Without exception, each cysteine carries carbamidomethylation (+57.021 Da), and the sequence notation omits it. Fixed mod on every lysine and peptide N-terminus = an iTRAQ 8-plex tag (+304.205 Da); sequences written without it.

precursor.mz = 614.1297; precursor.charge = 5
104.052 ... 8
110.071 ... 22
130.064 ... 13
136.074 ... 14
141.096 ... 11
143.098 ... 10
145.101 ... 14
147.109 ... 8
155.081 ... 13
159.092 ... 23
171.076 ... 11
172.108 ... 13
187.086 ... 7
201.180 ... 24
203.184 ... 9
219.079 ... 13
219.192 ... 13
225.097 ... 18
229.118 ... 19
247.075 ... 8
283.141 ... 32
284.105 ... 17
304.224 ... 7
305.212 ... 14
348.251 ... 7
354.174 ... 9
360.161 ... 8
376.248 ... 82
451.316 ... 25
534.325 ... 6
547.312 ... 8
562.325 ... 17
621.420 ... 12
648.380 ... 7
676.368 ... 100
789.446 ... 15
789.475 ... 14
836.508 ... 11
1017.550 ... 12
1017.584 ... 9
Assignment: AWNIIDMIPGQATGAYSHSQGIK, high, 90%
Precursor mass error: -3.2 ppm; Explained intensity: 69%; Backbone bonds with an ion: 7 of 22; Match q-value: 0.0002; Observed mass: 3065.612 Da; Residues the ladder does not order: I5-H18, S19-Q20, G21-I22
Fragment assignments: immonium M at 104.052, immonium H at 110.071, immonium Y at 136.074, internal PG at 155.081, immonium W at 159.092, internal DM-CO at 219.079, internal SH at 225.097, internal ID at 229.118, internal DM at 247.075, internal PGQ at 283.141, intact tag at 305.212, a1+ at 348.251, internal PGQA at 354.174, b1+ at 376.248, y1+ at 451.316, b2+ at 562.325, y3+ at 621.420, a3+ at 648.380, b3+ at 676.368, b4+ at 789.446, y5+ at 836.508

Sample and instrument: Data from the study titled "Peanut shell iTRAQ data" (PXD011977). The sample was taken from Arachis hypogaea. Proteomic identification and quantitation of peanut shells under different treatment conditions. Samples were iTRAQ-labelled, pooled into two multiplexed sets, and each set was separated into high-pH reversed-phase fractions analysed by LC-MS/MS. Sample conditions: run type: fraction series; material: shell; extract: high-pH reversed-phase peptide fraction; itraq channels: mixed treatment conditions. Peptides were generated by digestion with trypsin. For these measurements the instrument was TripleTOF 5600.